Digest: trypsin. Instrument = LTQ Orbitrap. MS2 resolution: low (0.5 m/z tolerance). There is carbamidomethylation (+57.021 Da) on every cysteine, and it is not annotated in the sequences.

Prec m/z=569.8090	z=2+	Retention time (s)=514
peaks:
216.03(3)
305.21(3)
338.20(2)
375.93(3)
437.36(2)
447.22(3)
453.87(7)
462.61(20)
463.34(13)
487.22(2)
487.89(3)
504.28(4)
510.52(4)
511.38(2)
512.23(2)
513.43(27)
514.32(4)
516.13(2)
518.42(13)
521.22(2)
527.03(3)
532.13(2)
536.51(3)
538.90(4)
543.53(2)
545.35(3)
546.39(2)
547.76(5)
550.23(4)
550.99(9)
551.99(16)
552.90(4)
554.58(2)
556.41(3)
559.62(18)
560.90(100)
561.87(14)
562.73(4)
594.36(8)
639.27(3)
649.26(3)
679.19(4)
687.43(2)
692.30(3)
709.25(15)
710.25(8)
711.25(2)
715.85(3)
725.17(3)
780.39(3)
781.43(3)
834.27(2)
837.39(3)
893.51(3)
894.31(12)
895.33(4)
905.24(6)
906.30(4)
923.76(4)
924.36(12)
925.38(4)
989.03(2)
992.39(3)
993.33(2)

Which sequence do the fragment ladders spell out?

The precursor sits at m/z 569.8090 with charge 2+, so the neutral mass is 1137.603 Da.

y ions in order from the C-terminus, measured from water plus a proton (19.018):
y 305.21: +286.19 = a stretch of undetermined residues
y 447.22: +142.01 = possibly A + A
y 594.36: +147.14 = F
y 709.25: +114.89 = D
y 837.39: +128.14 = K/Q
y 924.36: +86.97 = S
From the end of the y ladder to the whole peptide (MH+): 214.25 = a gap that could be D + V, or L/I + T

From a start of one proton (1.007), the b ions read from the N-terminal end:
b 545.35: +544.34 = a stretch of undetermined residues
b 834.27: +288.92 = a gap that could be C(+57.02) + E
b 905.24: +70.97 = A
b 992.39: +87.15 = S
The whole peptide (MH+ - H2O) lies 128.21 above the last b ion, matching K/Q

Partial sequence: {214.25}S(K/Q)DF{142.01}AS(K/Q).

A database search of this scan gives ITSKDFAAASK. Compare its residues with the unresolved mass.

Gap 214.25 -> IT (214.132)
Gap 142.01 -> AA (142.074)
Its calculated mass is 1137.603 Da, and the precursor gives 1137.603.

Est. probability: 0.99
Labelled peaks: 216.03: y2-H2O, 305.21: y3, 447.22: y5, 462.61: y9++, 513.43: y10++, 545.35: b5, 560.90: precursor-H2O++, 594.36: y6, 709.25: y7, 710.25: y7 M+1, 834.27: b8, 837.39: y8, 905.24: b9, 924.36: y9, 925.38: y9 M+1, 992.39: b10, 993.33: b10 M+1